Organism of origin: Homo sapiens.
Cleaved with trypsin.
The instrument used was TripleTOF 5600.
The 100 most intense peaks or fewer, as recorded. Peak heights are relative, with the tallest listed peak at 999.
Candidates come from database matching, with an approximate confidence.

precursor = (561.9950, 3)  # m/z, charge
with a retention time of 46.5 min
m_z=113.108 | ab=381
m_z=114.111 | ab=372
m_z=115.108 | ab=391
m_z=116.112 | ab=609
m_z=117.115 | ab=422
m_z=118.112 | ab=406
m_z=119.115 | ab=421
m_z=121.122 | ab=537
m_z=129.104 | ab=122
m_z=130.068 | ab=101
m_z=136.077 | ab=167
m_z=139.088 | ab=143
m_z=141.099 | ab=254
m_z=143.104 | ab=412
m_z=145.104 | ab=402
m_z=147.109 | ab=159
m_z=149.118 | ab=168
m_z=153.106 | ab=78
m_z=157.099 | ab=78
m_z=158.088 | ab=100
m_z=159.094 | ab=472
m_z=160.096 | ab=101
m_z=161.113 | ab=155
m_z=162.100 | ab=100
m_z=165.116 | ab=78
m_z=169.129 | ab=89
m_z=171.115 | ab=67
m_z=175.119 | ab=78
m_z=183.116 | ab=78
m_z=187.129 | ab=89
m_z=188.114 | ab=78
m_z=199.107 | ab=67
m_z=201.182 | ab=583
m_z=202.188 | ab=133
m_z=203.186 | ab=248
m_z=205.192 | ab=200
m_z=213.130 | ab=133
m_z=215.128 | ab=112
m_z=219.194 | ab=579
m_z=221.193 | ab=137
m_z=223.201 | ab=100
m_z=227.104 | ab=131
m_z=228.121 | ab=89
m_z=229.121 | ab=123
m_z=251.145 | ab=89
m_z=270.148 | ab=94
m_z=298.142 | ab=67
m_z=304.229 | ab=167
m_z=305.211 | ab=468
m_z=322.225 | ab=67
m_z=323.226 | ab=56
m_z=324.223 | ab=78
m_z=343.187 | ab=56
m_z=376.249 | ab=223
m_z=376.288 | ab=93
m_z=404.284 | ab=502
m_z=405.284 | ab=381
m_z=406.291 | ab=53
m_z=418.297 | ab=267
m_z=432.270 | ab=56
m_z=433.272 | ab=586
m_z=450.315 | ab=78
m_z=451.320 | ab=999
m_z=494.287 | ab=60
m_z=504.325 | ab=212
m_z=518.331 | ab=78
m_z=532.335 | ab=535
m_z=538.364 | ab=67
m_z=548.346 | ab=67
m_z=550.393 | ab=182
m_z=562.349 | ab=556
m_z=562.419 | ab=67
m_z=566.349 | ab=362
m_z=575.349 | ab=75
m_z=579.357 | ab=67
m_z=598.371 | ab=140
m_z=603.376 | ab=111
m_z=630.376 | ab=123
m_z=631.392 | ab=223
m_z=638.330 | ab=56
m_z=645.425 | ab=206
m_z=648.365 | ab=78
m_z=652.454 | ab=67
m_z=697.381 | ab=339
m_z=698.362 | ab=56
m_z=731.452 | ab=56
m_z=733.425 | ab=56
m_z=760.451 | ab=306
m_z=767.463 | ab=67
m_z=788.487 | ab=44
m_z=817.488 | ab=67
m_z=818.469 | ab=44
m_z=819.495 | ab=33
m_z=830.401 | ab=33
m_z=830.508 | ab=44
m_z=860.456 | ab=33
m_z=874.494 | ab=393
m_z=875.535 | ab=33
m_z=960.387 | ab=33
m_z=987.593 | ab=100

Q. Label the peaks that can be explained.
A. {"451.32": "y1", "566.35": "y2", "697.38": "y3", "433.27": "b1", "532.34": "b2", "645.43": "b3", "760.45": "b4", "874.49": "b5", "987.59": "b6", "548.35": "y2-H2O", "305.21": "tag ion", "113.11": "reporter ion", "114.11": "reporter ion", "115.11": "reporter ion", "116.11": "reporter ion", "117.12": "reporter ion", "118.11": "reporter ion", "119.12": "reporter ion", "121.12": "reporter ion"}

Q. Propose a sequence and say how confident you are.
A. [iTRAQ8plex]-QVLDNLMDK[iTRAQ8plex]
Est. probability: 90%
Runners-up: none

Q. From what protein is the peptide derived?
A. Ras-associated and pleckstrin homology domains-containing protein 1 (RAPH1, Q70E73), residues 295 to 303.

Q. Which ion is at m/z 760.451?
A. For m/z 760.451, the assignment is b4: the first 4 residues (QVLD), charge 1+.

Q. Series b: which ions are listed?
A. b1, b2, b3, b4, b5 and b6.